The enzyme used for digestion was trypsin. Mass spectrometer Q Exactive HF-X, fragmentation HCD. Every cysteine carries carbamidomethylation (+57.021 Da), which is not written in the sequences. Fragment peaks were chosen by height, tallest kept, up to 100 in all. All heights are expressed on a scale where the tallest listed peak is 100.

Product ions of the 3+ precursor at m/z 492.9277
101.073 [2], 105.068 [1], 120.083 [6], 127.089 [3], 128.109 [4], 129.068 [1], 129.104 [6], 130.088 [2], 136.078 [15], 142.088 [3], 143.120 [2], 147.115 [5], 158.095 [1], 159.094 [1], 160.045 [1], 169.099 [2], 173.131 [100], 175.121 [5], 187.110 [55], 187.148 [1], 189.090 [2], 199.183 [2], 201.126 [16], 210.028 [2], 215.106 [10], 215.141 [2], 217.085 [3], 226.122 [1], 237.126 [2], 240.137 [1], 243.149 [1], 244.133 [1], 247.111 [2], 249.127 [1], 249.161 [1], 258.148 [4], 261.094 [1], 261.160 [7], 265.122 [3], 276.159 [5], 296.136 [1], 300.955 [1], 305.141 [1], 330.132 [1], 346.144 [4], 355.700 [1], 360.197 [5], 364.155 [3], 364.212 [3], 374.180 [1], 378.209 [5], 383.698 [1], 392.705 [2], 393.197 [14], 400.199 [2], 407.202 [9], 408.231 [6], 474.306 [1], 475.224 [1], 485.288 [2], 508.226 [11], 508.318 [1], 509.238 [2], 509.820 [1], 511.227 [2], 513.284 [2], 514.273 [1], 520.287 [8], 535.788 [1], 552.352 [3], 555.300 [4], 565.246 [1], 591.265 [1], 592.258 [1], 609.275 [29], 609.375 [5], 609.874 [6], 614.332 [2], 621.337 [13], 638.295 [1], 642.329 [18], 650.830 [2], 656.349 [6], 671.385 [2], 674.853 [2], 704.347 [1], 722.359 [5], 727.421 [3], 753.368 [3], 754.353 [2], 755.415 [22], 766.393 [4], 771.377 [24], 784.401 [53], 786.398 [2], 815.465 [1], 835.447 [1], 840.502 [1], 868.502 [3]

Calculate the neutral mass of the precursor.
1475.761 Da [(m/z − 1.00728) × 3].

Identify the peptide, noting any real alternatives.
GADRIELITDSMR
Match confidence: almost certain, 99%
Lower-ranked matches: none

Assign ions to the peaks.
101.073 = a2+, 129.068 = b2+, 158.095 = y1-NH3+, 175.121 = y1+, 296.136 = y5-H2O++, 305.141 = y5++, 378.209 = b7++, 393.197 = y3+, 400.199 = b4+, 485.288 = a5+, 508.226 = y4+, 513.284 = b5+, 514.273 = int DRIE, 591.265 = y5-H2O+, 609.275 = y5+, 614.332 = a6+, 642.329 = b6+, 674.853 = y11++, 704.347 = y6-H2O+, 722.359 = y6+, 727.421 = a7+, 755.415 = b7+, 835.447 = y7+, 840.502 = a8+, 868.502 = b8+
Looks chimeric with: SIYTLMEK [z=2] - 147.115 = y1+, 201.126 = b2+, 276.159 = y2+, 407.202 = y3+, 520.287 = y4+, 621.337 = y5+, 784.401 = y6+